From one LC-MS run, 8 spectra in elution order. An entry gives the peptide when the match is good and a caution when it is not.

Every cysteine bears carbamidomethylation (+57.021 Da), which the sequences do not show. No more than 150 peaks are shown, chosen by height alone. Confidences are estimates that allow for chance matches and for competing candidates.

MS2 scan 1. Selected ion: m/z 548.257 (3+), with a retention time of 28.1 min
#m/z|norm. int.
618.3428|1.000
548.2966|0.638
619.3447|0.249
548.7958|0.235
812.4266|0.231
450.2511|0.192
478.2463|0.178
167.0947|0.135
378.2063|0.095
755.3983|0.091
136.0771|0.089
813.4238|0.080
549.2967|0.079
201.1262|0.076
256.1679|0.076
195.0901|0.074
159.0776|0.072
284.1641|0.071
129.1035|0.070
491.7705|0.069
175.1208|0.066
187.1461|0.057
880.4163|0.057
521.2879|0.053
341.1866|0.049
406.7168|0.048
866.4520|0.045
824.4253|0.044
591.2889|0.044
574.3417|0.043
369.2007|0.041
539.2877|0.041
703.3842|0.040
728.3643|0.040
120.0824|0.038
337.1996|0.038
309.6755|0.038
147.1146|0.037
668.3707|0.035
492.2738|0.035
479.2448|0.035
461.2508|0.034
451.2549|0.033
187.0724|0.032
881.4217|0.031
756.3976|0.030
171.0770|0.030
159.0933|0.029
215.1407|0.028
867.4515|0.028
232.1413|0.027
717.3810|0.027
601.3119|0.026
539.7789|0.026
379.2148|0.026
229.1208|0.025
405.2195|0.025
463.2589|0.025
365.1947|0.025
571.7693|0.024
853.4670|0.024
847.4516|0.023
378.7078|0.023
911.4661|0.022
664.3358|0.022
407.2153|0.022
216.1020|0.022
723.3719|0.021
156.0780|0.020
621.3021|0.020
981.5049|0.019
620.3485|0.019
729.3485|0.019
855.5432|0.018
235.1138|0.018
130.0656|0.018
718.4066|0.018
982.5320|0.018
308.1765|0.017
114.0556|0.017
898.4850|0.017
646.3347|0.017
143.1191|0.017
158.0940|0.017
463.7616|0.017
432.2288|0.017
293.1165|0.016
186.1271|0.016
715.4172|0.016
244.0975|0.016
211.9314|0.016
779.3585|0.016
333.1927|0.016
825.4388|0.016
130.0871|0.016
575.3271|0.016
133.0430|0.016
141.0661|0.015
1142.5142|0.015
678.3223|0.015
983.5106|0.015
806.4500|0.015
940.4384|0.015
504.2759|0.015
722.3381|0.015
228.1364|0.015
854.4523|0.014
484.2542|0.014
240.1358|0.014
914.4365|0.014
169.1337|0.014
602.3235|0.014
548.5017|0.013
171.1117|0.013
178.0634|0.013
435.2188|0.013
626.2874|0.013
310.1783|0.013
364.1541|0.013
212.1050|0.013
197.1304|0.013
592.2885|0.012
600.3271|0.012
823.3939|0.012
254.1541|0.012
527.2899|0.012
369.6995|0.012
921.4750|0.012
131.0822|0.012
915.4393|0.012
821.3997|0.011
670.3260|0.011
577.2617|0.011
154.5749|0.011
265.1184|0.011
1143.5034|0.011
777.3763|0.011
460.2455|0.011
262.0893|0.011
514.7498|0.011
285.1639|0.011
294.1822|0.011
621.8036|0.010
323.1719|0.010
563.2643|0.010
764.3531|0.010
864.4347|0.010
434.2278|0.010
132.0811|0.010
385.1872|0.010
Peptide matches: {"DATNVNNWHWTER": 0.85}
Formula: C71H99N23O23
Protein: Activator of 90 kDa heat shock protein ATPase homolog 1 (AHSA1, O95433)
Organism: Homo sapiens
Fragment assignments: 158.0940: y1-NH3, 159.0776: a2, 159.0933: imm W, 175.1208: y1, 187.0724: b2, 405.2195: y3, 514.7498: y7++, 571.7693: y8++, 591.2889: y4, 592.2885: y4 13C, 621.3021: y9++, 621.8036: y9++ 13C, 678.3223: y10++, 728.3643: y5, 764.3531: y12++, 914.4365: y6, 915.4393: y6 13C, 1142.5142: y8

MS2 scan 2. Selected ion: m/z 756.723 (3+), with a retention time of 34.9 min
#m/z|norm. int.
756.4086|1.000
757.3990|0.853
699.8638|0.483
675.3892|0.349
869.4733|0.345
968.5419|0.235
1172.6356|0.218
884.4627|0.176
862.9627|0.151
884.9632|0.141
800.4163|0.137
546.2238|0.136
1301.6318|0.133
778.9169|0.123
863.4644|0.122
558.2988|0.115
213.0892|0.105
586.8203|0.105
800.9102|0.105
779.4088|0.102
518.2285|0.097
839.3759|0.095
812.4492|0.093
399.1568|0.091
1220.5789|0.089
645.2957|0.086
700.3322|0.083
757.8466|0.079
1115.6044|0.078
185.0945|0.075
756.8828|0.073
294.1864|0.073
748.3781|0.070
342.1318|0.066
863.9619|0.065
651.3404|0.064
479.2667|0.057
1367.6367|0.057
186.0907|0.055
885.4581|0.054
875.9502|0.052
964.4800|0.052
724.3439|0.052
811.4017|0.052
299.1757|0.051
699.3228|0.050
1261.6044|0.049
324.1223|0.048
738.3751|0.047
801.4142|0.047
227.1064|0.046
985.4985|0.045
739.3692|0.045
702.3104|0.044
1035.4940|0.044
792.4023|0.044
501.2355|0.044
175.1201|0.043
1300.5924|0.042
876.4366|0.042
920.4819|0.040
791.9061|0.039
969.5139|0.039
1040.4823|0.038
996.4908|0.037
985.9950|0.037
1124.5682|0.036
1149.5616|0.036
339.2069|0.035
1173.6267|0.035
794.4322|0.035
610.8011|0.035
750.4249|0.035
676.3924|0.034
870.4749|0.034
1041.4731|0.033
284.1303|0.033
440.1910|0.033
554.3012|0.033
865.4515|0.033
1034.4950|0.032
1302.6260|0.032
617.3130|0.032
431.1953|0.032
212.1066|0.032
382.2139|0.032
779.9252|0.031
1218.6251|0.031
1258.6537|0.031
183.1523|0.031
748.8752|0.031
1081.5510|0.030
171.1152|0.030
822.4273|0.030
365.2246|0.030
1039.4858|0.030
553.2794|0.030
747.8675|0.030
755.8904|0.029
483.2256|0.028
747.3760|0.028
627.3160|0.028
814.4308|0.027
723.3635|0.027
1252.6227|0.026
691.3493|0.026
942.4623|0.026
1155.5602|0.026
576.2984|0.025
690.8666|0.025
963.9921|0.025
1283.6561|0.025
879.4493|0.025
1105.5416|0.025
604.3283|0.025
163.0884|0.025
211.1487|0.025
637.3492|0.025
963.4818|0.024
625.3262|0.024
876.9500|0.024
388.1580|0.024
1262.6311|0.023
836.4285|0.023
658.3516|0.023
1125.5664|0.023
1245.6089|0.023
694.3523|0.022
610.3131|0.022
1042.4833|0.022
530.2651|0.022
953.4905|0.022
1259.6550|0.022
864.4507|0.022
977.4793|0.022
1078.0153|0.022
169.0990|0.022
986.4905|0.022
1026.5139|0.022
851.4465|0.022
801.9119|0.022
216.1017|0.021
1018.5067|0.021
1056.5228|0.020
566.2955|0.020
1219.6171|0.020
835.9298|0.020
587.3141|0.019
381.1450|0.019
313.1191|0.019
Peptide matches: {"LGQSDPAPLQHQMDIYQK[+43.0058]R": 0.35}
Fragment assignments: 171.1152: b2, 175.1201: y1, 299.1757: b3, 483.2256: b5-H2O, 501.2355: b5, 637.3492: y4, 748.3781: b8-H2O, 750.4249: y5, 791.9061: y12-NH3++, 792.4023: y12-NH3++ 13C, 800.4163: y12++, 835.9298: y13++, 836.4285: y13++ 13C, 865.4515: y6, 875.9502: y14-NH3++, 879.4493: b9, 884.4627: y14++, 884.9632: y14++ 13C, 885.4581: y14++ 13C2, 985.4985: y16++, 985.9950: y16++ 13C, 986.4905: y16++ 13C2, 996.4908: y7, 1078.0153: y18++, 1124.5682: y8, 1125.5664: y8 13C, 1261.6044: y9

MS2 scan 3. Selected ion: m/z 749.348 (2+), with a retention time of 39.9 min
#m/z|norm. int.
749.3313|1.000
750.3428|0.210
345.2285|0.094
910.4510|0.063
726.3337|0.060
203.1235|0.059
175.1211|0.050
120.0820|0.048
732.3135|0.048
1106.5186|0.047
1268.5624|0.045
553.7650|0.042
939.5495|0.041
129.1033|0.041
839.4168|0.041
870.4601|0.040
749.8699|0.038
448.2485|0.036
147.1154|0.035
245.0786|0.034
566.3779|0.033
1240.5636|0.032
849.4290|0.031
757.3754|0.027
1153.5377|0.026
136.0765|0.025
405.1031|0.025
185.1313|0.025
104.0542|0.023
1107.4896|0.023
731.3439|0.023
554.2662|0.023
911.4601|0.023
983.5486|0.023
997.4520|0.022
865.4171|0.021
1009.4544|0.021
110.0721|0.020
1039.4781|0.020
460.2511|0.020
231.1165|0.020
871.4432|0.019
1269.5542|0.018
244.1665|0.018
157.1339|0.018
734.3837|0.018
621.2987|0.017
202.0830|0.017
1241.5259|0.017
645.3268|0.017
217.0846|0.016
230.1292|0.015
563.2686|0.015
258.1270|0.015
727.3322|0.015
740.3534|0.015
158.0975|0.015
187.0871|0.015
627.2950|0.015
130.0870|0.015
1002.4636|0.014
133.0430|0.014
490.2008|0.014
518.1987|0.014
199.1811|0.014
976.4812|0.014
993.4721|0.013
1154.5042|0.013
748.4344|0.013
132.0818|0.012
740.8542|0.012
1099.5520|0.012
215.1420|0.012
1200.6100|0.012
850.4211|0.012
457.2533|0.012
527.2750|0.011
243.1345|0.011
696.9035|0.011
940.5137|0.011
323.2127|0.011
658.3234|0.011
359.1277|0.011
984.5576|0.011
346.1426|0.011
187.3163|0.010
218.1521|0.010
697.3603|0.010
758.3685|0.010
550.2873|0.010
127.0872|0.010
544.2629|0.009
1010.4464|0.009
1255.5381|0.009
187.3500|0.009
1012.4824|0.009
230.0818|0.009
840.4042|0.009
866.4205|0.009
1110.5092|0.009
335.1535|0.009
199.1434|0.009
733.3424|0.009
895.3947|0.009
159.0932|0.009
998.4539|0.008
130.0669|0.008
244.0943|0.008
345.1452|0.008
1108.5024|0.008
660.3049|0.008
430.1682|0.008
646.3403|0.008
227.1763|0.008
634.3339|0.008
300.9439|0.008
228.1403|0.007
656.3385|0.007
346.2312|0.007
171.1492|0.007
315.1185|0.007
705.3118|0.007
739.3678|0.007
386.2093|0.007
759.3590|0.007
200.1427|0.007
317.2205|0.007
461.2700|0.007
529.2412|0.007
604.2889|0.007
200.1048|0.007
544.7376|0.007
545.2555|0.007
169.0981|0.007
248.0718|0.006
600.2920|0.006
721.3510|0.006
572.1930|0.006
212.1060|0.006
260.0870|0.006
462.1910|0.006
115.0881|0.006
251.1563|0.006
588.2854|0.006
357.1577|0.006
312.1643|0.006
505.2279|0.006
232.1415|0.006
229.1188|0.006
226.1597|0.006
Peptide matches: {"AWSCQMICGSGLK": 0.80}
Fragment assignments: 104.0542: imm M, 129.1033: y1-H2O, 130.0870: y1-NH3, 133.0430: imm C(cam), 147.1154: y1, 159.0932: imm W, 230.1292: a2, 258.1270: b2, 317.2205: y3, 461.2700: y5, 604.2889: y6-NH3, 621.2987: y6, 705.3118: y12-NH3++, 734.3837: y7, 865.4171: y8, 866.4205: y8 13C, 976.4812: y9-NH3, 993.4721: y9, 1153.5377: y10, 1240.5636: y11

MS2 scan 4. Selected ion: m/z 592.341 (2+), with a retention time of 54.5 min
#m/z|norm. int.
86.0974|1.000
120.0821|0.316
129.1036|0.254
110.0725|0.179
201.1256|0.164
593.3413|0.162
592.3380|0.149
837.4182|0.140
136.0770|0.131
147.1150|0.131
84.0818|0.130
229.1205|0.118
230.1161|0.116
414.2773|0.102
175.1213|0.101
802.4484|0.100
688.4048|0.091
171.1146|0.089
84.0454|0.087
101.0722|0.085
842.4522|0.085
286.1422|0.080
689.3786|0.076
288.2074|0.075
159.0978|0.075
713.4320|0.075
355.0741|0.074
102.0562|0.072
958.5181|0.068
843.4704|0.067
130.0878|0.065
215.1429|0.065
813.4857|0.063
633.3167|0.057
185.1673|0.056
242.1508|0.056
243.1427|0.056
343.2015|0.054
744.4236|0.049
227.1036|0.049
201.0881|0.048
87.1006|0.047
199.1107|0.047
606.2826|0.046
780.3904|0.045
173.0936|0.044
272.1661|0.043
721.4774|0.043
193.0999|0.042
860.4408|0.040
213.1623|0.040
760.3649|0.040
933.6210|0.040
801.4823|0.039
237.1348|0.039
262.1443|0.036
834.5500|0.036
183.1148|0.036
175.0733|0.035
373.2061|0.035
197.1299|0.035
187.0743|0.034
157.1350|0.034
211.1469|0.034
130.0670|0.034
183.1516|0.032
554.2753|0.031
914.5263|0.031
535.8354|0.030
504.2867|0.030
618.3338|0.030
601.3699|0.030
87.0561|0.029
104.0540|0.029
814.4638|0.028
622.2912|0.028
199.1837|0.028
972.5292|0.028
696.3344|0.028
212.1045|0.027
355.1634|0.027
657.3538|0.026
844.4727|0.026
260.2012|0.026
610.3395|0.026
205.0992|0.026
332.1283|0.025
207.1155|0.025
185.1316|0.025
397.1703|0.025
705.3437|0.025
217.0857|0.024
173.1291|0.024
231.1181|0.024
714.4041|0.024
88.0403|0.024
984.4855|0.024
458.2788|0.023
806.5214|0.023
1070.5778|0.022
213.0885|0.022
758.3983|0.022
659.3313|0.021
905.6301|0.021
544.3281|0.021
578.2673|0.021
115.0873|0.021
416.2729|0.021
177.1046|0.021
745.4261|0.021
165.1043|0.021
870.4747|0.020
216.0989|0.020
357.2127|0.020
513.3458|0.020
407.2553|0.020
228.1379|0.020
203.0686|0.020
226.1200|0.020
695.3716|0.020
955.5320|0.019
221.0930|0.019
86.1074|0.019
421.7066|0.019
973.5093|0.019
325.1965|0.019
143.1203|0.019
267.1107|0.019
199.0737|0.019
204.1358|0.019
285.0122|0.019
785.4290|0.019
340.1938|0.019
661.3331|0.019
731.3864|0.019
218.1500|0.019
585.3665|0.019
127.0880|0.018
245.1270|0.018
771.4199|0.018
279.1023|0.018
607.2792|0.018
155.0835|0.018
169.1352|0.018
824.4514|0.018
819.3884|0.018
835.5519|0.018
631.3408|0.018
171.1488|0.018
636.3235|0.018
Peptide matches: {"LDIEAEVPAVK": 0.65}
Fragment assignments: 84.0454: imm E-H2O, 84.0818: imm K-NH3, 86.0974: imm L/I, 87.1006: imm L/I 13C, 88.0403: imm D, 102.0562: imm E, 129.1036: y1-H2O, 130.0878: y1-NH3, 147.1150: y1, 201.1256: a2, 229.1205: b2, 357.2127: y7++, 414.2773: y4, 513.3458: y5, 592.3380: precursor++, 713.4320: y7, 824.4514: y8-H2O, 842.4522: y8, 1070.5778: y10

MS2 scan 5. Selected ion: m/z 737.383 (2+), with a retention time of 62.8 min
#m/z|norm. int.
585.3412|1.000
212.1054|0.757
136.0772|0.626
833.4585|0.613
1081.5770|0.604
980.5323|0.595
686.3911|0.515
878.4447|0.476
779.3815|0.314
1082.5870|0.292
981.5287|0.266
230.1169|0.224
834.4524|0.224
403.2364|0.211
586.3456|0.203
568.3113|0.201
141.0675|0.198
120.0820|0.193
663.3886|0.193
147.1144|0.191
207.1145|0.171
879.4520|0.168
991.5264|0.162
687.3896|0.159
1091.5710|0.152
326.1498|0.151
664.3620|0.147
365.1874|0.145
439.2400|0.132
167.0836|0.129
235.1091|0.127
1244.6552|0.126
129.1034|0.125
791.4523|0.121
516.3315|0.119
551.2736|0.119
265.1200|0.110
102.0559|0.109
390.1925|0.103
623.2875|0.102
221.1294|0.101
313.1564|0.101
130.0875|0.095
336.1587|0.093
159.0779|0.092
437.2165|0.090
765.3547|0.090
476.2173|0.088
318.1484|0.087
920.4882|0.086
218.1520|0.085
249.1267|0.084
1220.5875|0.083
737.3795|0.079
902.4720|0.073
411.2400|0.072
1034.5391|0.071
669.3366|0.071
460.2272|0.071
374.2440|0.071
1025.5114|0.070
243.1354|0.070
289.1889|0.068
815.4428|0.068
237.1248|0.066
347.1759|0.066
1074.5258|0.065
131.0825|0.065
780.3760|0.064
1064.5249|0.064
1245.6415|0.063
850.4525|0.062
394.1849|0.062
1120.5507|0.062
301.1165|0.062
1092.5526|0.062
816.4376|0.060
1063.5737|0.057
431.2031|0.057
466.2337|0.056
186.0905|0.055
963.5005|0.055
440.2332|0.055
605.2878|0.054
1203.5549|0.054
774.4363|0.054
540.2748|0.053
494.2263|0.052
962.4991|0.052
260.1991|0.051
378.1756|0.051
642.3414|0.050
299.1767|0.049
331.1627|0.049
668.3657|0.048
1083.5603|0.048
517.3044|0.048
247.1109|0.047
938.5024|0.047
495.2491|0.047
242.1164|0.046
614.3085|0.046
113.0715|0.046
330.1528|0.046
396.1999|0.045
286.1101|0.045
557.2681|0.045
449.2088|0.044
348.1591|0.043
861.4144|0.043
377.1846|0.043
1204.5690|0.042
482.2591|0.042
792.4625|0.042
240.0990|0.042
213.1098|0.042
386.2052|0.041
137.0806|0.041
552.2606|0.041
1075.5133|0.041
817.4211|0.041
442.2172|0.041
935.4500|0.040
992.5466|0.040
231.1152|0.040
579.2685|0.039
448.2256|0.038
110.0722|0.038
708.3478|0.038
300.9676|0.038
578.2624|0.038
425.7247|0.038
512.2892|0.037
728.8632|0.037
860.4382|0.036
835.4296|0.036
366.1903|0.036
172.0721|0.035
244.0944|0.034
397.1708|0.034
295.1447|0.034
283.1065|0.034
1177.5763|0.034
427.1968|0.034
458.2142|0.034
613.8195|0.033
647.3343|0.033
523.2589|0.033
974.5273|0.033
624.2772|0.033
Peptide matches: {"GTAYTFFTPNNIK": 0.99}
Formula: C69H100N16O20
Protein: Probable ATP-dependent RNA helicase DDX5 (DDX5, P17844)
Organism: Homo sapiens
Fragment assignments: 120.0820: imm F, 129.1034: y1-H2O, 130.0875: y1-NH3, 131.0825: a2, 136.0772: imm Y, 137.0806: imm Y 13C, 141.0675: b2-H2O, 147.1144: y1, 159.0779: b2, 207.1145: internal-AY-CO, 212.1054: b3-H2O, 213.1098: b3-H2O 13C, 221.1294: internal-TF-CO, 230.1169: b3, 231.1152: internal-TF-H2O, 235.1091: internal-AY, 237.1248: internal-YT-CO, 247.1109: internal-YT-H2O, 249.1267: internal-TF, 260.1991: y2, 265.1200: internal-YT, 295.1447: internal-FF, 313.1564: internal-TPN, 318.1484: internal-TAY-H2O, 326.1498: internal-PNN, 336.1587: internal-TAY, 374.2440: y3, 427.1968: internal-TPNN, 460.2272: internal-FTPN, 466.2337: a5, 476.2173: b5-H2O, 482.2591: y8-NH3++, 494.2263: b5, 568.3113: y5-NH3, 585.3412: y5, 586.3456: y5 13C, 613.8195: y10-H2O++, 614.3085: y10-NH3++, 623.2875: b6-H2O, 686.3911: y6, 687.3896: y6 13C, 728.8632: precursor-NH3++, 737.3795: precursor++, 815.4428: y7-H2O, 833.4585: y7, 963.5005: y8-NH3, 980.5323: y8, 981.5287: y8 13C, 1063.5737: y9-H2O, 1081.5770: y9, 1082.5870: y9 13C, 1244.6552: y10

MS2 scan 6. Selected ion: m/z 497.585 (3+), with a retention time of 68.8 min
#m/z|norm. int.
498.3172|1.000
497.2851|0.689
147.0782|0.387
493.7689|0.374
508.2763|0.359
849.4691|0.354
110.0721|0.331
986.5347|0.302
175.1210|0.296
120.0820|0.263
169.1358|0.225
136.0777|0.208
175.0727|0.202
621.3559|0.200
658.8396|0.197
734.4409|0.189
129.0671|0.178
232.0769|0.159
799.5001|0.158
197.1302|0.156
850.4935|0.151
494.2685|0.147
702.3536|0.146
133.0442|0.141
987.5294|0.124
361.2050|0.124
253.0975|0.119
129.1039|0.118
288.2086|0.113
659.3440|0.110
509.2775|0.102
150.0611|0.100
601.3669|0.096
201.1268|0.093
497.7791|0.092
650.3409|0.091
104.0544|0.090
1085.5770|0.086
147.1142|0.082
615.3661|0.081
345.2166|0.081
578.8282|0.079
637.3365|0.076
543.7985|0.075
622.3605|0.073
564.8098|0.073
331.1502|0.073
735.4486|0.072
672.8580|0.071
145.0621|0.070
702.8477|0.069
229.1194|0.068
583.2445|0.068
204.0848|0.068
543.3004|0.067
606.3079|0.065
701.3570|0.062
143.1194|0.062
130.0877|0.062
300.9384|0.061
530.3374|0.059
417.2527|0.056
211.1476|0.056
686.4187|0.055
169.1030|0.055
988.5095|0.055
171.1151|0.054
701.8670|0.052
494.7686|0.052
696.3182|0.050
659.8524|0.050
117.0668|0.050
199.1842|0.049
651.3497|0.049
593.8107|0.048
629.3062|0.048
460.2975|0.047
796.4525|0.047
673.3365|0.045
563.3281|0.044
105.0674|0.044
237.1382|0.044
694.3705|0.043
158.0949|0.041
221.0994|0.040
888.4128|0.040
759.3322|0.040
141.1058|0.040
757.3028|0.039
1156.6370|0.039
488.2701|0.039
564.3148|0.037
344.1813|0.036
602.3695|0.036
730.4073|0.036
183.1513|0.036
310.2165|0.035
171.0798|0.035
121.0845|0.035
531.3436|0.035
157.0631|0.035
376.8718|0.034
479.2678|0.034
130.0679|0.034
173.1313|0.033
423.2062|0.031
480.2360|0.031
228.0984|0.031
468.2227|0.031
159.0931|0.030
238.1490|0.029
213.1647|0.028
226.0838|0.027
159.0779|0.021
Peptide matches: {"SSCAVHDLIFWR": 0.99}
Formula: C67H99N19O18S
Fragment assignments: 110.0721: imm H, 120.0820: imm F, 121.0845: imm F 13C, 133.0442: imm C(cam), 143.1194: internal-AV-CO, 147.0782: a2, 157.0631: b2-H2O, 158.0949: y1-NH3, 159.0931: imm W, 171.1151: internal-AV, 175.0727: b2, 175.1210: y1, 201.1268: internal-DL-CO, 229.1194: internal-DL, 232.0769: internal-CA, 237.1382: internal-VH, 253.0975: internal-HD, 361.2050: y2, 423.2062: internal-AVHD, 479.2678: internal-HDLI, 493.7689: y7++, 494.2685: y7++ 13C, 494.7686: y7++ 13C2, 508.2763: y3, 509.2775: y3 13C, 543.3004: y8++, 543.7985: y8++ 13C, 578.8282: y9++, 621.3559: y4, 622.3605: y4 13C, 658.8396: y10++, 659.3440: y10++ 13C, 702.3536: y11++, 734.4409: y5, 735.4486: y5 13C, 757.3028: b7, 849.4691: y6, 986.5347: y7, 987.5294: y7 13C, 1156.6370: y9

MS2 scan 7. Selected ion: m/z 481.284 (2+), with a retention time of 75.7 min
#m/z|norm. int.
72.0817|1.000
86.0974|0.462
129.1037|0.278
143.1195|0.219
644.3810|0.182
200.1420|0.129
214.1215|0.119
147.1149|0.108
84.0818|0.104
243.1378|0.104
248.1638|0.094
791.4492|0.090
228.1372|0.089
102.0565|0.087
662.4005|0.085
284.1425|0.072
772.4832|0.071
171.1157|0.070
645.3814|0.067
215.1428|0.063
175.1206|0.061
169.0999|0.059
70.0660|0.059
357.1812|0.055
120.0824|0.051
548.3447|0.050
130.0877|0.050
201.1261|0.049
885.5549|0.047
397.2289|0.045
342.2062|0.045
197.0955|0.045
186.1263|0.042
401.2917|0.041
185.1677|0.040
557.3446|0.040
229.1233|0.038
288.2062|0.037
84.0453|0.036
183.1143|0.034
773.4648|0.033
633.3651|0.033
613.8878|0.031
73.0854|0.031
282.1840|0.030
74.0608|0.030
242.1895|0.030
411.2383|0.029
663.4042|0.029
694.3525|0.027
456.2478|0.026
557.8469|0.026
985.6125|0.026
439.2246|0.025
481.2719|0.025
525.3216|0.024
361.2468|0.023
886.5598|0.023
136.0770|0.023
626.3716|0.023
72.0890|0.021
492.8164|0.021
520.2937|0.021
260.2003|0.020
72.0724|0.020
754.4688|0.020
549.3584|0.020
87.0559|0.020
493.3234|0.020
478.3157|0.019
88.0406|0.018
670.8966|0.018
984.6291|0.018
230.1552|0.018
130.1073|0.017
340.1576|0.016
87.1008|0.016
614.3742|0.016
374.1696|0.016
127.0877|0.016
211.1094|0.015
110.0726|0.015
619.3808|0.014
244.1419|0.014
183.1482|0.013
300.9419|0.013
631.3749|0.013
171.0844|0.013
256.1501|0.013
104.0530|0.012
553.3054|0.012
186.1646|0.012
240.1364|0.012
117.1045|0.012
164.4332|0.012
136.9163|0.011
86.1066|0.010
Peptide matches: {"AVFNEILR": 0.60}
Fragment assignments: 72.0817: imm V, 73.0854: imm V 13C, 84.0453: imm E-H2O, 86.0974: imm L/I, 87.0559: imm N, 87.1008: imm L/I 13C, 102.0565: imm E, 120.0824: imm F, 143.1195: a2, 171.1157: b2, 175.1206: y1, 215.1428: internal-EI-CO, 243.1378: internal-EI, 244.1419: internal-EI 13C, 288.2062: y2, 357.1812: internal-NEI, 401.2917: y3, 626.3716: y5-H2O, 644.3810: y5, 645.3814: y5 13C, 791.4492: y6

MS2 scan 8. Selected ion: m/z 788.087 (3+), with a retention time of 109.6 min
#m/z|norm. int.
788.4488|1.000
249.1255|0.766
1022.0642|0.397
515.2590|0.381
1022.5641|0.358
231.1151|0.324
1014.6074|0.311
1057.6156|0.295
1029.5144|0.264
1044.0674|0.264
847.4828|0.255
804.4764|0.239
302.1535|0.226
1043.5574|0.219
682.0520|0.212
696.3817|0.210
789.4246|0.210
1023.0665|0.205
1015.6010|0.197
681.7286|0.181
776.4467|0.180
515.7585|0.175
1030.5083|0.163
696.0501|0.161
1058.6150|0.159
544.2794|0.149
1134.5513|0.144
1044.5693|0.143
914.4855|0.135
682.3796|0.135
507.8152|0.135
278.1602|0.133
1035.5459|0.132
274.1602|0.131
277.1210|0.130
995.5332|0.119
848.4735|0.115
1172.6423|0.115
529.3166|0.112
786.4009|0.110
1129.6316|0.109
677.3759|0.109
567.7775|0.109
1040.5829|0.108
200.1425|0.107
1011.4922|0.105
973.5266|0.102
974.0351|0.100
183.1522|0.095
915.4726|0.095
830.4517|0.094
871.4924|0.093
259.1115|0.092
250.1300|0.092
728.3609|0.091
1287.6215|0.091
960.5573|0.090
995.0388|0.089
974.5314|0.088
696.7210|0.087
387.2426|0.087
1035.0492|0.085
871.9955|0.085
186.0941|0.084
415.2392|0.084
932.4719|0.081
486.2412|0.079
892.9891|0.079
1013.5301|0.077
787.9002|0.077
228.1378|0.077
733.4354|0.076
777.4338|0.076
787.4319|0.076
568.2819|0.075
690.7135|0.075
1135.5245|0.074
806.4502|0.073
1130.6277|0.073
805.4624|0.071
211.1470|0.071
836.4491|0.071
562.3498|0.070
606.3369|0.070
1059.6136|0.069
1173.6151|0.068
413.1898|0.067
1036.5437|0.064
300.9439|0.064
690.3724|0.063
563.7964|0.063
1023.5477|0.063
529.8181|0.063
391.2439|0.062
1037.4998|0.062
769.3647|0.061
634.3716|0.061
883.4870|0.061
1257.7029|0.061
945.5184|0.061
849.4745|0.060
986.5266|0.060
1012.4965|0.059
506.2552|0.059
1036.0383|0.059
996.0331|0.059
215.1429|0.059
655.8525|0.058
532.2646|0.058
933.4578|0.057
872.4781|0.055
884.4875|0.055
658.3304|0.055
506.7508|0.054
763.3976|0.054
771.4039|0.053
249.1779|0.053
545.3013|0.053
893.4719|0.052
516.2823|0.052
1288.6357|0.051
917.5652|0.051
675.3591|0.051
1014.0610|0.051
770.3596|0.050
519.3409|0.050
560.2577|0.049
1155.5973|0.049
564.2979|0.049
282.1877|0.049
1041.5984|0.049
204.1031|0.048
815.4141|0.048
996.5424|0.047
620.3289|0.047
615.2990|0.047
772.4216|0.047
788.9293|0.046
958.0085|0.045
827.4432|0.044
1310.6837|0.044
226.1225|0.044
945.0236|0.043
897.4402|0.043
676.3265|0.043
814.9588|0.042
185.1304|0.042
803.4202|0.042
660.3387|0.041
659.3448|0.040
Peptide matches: {"EFPGFLENQKDPLAVDK[+43.0058]IMK": 0.80, "EFPGFLENQK[+43.0058]DPLAVDKIMK": 0.05}
Same sequence; the site is what is uncertain.
Protein: Protein S100-A10 (S100A10, P60903)
Organism: Homo sapiens
Fragment assignments (best match): 249.1255: a2, 250.1300: a2 13C, 259.1115: b2-H2O, 277.1210: b2, 278.1602: y2, 302.1535: internal-FPG, 391.2439: y3, 413.1898: b4-H2O, 415.2392: y7-H2O++, 529.3166: y9++, 529.8181: y9++ 13C, 544.2794: internal-PGFLE, 560.2577: b5-H2O, 562.3498: y4, 658.3304: internal-PGFLEN, 660.3387: y5-NH3, 677.3759: y5, 696.0501: y18+++, 696.3817: y18+++ 13C, 696.7210: y18+++ 13C2, 763.3976: y13-NH3++, 776.4467: y6, 827.4432: y14-H2O++, 830.4517: y7-NH3, 836.4491: y14++, 847.4828: y7, 892.9891: y15++, 958.0085: y16-NH3++, 960.5573: y8, 986.5266: y17-NH3++, 995.0388: y17++, 995.5332: y17++ 13C, 996.0331: y17++ 13C2, 996.5424: y17++ 13C3, 1035.0492: y18-NH3++, 1035.5459: y18-NH3++ 13C, 1036.0383: y18-NH3++ 13C2, 1036.5437: y18-NH3++ 13C3, 1040.5829: y9-NH3, 1043.5574: y18++, 1044.0674: y18++ 13C, 1044.5693: y18++ 13C2, 1057.6156: y9, 1058.6150: y9 13C, 1059.6136: y9 13C2, 1155.5973: y10-NH3, 1172.6423: y10, 1287.6215: b11-H2O, 1288.6357: b11-H2O 13C

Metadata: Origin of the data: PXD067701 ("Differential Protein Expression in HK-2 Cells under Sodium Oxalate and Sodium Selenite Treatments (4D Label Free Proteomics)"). Organism(s): Homo sapiens. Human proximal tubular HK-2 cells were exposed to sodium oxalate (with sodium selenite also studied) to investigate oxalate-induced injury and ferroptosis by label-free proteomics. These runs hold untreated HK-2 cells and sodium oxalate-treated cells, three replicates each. Experimental condition: strain: HK-2; material: cells. Cleaved with trypsin. Note that the data were acquired on Q Exactive with HCD fragmentation.